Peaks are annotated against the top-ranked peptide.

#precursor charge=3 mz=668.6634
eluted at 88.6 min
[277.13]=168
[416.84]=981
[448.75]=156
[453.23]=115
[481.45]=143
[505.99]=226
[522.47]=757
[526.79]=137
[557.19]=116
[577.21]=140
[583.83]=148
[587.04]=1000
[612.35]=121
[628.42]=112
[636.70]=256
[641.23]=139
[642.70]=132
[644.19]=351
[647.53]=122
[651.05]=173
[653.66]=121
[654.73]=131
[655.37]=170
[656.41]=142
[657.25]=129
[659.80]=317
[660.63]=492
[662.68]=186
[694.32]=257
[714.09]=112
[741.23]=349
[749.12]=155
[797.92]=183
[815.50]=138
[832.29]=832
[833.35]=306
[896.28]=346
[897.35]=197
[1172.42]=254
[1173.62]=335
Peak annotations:
b7^2: 587.04
y8^2: 416.84
y8: 832.29
b5: 896.28
y8 isotope: 833.35
b7: 1172.42
y4: 505.99
b5 isotope: 897.35
precursor-18^3: 662.68
b5^2: 448.75
b4: 749.12
y9^2: 481.45
y5: 577.21
b2-18: 453.23
y11^2: 628.42
b10^2: 714.09
Peptide candidates:
* [TMT6plex]-QLDYFFEPASAMEAR, probability 0.90
Precursor error: +1.1 ppm
Intensity explained: 49%
Backbone bonds with an ion: 6 of 14
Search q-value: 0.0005
Protein: E3 ubiquitin-protein ligase TTC3 (Ttc3, O88196)
Order not fixed by the main ion series: Q1-Y4, P8-S10, M12-R15

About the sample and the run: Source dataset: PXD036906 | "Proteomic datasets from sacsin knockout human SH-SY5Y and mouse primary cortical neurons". The sample was obtained from Mus musculus. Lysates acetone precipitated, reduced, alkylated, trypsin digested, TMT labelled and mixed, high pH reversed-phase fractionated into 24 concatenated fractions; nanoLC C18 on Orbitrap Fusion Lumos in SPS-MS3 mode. For digestion, trypsin was used. Fragment ions were generated by CID. Fragments were measured at unit resolution, so match them within 0.5 m/z.